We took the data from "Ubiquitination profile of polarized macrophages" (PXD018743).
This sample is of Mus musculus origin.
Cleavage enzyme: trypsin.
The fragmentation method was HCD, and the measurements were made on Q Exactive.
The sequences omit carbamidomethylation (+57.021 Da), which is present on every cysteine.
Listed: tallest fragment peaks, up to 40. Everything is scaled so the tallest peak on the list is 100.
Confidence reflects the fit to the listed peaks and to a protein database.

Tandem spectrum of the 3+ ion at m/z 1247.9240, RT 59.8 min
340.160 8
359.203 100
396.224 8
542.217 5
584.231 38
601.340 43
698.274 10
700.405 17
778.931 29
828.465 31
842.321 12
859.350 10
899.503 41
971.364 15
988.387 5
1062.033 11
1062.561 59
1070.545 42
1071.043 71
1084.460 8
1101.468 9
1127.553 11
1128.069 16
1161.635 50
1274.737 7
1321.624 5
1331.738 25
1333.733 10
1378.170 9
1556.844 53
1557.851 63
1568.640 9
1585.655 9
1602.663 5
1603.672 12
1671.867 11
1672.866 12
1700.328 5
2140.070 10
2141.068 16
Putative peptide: NTQSENNAELNSWNPQNEDPQGIVYAQVK(gg)PSR (0.99)
PTMs: a diglycine remnant of ubiquitin on K29; Elemental formula: C157H241N49O58; Calculated monoisotopic mass: 3740.7415 Da; Error: +2.3 ppm; Cleavages seen: 16 of 31; Source protein: Leukocyte immunoglobulin-like receptor subfamily B member 4A (Lilrb4a, Q64281); Organism: Mus musculus; Observed mass: 3740.750 Da
Fragment matches:
ion	m/z
y3	359.203
y4	601.340
y5	700.405
y6	828.465
y7	899.503
y8	1062.561
y9	1161.635
y10	1274.737
y11	1331.738
y13	1556.844
y13^2+	778.931
y14	1671.867
y18	2140.070
y18^2+	1070.545
y19^2+	1127.553
b8	859.350
b9	988.387
b10	1101.468
b14	1602.663
y18-NH3^2+	1062.033
b5-H2O	542.217
b8-NH3	842.321
b9-NH3	971.364
b10-NH3	1084.460
b14-NH3	1585.655
internal NPQ	340.160
internal PQGI	396.224
internal PQNED	584.231
y18^2+ isotope	1071.043
y13 isotope	1557.851
y14 isotope	1672.866
y18 isotope	2141.068